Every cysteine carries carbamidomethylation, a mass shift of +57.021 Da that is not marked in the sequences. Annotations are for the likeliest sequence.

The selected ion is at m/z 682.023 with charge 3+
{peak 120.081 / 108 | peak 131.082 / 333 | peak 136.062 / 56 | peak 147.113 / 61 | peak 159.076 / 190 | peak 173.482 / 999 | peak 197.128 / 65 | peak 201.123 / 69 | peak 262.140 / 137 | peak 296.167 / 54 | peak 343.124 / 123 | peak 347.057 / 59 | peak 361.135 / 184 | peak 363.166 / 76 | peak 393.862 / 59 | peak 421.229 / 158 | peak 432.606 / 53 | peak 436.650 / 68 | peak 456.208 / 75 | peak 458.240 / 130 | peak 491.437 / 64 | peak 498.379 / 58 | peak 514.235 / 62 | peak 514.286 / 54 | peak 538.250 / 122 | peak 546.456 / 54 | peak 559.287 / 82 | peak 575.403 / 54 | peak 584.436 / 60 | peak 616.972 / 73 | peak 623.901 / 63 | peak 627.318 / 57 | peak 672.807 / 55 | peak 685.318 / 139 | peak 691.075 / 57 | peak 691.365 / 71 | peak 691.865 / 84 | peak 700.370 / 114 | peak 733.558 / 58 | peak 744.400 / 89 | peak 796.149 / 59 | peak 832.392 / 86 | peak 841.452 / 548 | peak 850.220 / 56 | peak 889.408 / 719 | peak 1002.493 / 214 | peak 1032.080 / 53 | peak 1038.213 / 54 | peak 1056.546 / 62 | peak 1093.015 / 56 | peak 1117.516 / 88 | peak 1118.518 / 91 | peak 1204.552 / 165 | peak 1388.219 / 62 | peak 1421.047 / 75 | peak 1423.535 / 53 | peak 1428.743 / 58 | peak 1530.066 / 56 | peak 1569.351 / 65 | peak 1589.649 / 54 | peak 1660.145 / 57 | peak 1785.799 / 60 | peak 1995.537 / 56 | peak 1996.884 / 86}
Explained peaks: y1 147.113 | y8 744.400 | y9++ 421.229 | y11 1056.546 | y14++ 700.370 | b8 841.452 | y14-H2O++ 691.365 | y14-NH3++ 691.865 | b5-H2O 514.235 | b6-H2O 627.318 | immonium F 120.081
Sequences that fit:
1) MTELGIPVFNTPGANANAVK, probability 90%
Mods: none
Chemical formula: C90H146N24O28S
Matched intensity: 19%
Cleavages seen: 6 of 19
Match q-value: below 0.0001
Precursor neutral mass: 2043.047 Da
Order not shown by the fragments: M1-I6, P7-V8, N10-T11, G13-V19
Probable co-eluting peptide: SASDIGFFFEDK, 2+, precursor 681.81. Ions: b2 159.076 | y2 262.140 | b4 361.135 | y4 538.250 | y5 685.318 | y6 832.392 | y7 889.408 | y8 1002.493 | y9 1117.516 | y10 1204.552

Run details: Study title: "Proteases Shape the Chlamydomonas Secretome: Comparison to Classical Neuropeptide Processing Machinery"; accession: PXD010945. Source species: Chlamydomonas reinhardtii. Sample details: material: soluble secretome of mating gametes; extract: SDS-PAGE gel slice, tryptic digest. Digestion protease: trypsin. How were the spectra acquired? On Orbitrap Fusion, using HCD.